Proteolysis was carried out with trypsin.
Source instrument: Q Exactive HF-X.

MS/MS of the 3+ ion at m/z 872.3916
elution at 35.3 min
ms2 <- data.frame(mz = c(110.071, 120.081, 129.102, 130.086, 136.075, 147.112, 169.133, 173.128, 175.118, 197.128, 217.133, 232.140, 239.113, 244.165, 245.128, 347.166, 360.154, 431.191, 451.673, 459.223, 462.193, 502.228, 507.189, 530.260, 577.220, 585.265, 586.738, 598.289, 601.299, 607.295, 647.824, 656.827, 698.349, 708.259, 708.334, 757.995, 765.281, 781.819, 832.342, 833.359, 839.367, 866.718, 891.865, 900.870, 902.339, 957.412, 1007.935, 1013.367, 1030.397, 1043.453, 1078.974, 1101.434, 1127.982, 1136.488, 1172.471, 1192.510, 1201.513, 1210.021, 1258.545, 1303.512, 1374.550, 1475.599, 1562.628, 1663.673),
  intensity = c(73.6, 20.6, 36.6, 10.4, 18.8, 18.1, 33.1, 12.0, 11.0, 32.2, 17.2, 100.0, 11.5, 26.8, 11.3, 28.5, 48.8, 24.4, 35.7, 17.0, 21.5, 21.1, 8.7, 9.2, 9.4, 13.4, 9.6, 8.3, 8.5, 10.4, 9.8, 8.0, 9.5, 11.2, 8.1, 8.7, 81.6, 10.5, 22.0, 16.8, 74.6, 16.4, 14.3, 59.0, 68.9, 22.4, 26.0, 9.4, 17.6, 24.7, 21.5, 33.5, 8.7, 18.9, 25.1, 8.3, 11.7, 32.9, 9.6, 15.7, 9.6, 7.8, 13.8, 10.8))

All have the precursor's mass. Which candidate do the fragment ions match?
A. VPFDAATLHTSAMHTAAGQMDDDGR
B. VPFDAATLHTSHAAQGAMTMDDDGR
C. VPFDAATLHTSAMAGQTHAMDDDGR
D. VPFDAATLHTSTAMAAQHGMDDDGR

VPFDAATLHTSTAMAAQHGMDDDGR, choice D.

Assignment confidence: very high, 99%
Explained peaks: 175.118 y1 | 232.140 y2 | 347.166 y3 | 462.193 y4 | 577.220 y5 | 708.259 y6 | 765.281 y7 | 902.339 y8 | 451.673 y8^2 | 1030.397 y9 | 1101.434 y10 | 1172.471 y11 | 586.738 y11^2 | 1303.512 y12 | 1374.550 y13 | 1475.599 y14 | 1562.628 y15 | 781.819 y15^2 | 1663.673 y16 | 832.342 y16^2 | 900.870 y17^2 | 957.412 y18^2 | 1007.935 y19^2 | 1043.453 y20^2 | 1078.974 y21^2 | 1136.488 y22^2 | 757.995 y22^3 | 1210.021 y23^2 | 1258.545 y24^2 | 839.367 y24^3 | 197.128 b2 | 459.223 b4 | 530.260 b5 | 601.299 b6 | 656.827 b13^2 | 1192.510 b23^2 | 1013.367 y9-NH3 | 507.189 y9-NH3^2 | 891.865 y17-H2O^2 | 1127.982 y22-NH3^2 | 1201.513 y23-NH3^2 | 647.824 b13-H2O^2 | 169.133 a2 | 866.718 parent-NH3^3 | 217.133 int(PF-CO) | 239.113 int(HT) | 245.128 int(PF) | 360.154 int(PFD) | 431.191 int(PFDA) | 502.228 int(PFDAA) | 110.071 H immonium | 120.081 F immonium